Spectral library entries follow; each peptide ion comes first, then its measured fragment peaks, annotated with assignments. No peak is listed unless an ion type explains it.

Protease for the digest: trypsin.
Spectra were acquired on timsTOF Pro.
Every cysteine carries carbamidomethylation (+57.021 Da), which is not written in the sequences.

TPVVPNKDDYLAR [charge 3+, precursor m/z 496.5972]
(1190.611, 11) (y10), (1091.553, 16) (y9), (994.489, 78) (y8), (977.485, 31) (y8-17), (880.453, 54) (y7), (752.349, 74) (y6), (735.330, 9) (y6-17), (637.322, 21) (y5), (595.818, 15) (y10^2), (546.279, 24) (y9^2),
(537.764, 67) (y9-17^2), (522.301, 100) (y4), (473.196, 17) (int(NKDD)), (455.224, 24) (int(PNKD)), (410.239, 12) (int(VVPN)), (359.239, 13) (y3), (358.169, 21) (int(NKD)), (340.196, 17) (int(PNK))
Confidence: 0.99

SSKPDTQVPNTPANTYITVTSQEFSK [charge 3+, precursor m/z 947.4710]
(2116.046, 17) (b20), (2097.060, 6) (y19), (2015.001, 7) (b19), (1997.979, 68) (y18), (1979.954, 40) (y18-18), (1915.940, 18) (b18), (1814.889, 33) (b17), (1538.736, 26) (b15), (1520.732, 14) (b15-18), (1510.751, 10) (a15),
(1323.646, 9) (b13), (1302.655, 18) (y11), (1155.563, 23) (b11), (1139.590, 39) (y10), (1127.566, 6) (a11), (1054.511, 7) (b10), (1026.506, 73) (y9), (949.471, 9) (b18-18^2), (925.457, 23) (y8), (899.439, 7) (b17-17^2),
(898.938, 5) (b17-18^2), (893.943, 6) (y16^2), (851.404, 24) (b16^2), (843.417, 100) (b8), (842.408, 8) (b16-18^2), (826.392, 56) (y7), (825.406, 9) (b8-18), (744.346, 14) (b7), (725.337, 19) (y6), (719.351, 21) (b14^2),
(710.342, 5) (b14-18^2), (660.333, 5) (int(PANTYI)), (638.313, 9) (y5), (595.282, 12) (int(PNTPAN)), (578.280, 8) (b11^2), (541.261, 14) (int(PDTQV)), (384.184, 4) (int(NTPA))
Confidence: 0.99

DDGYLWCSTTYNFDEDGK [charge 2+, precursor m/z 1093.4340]
(2185.856, 100) (precursor), (1622.634, 10) (y13), (1436.569, 8) (y12), (1276.540, 4) (y11), (1181.443, 1) (b10-18), (1088.442, 6) (y9), (1084.425, 5) (precursor-18^2), (987.405, 3) (y8), (970.393, 1) (y8-17), (910.341, 13) (b7),
(868.862, 4) (y14^2 iso1), (868.362, 2) (y14^2), (824.338, 7) (y7), (811.820, 5) (y13^2), (750.310, 13) (b6), (732.297, 3) (b6-18), (710.302, 2) (y6), (563.229, 16) (y5), (546.214, 2) (b5-18), (451.143, 7) (b4),
(448.202, 2) (y4), (423.151, 5) (a4), (319.164, 3) (y3)
Confidence: 0.99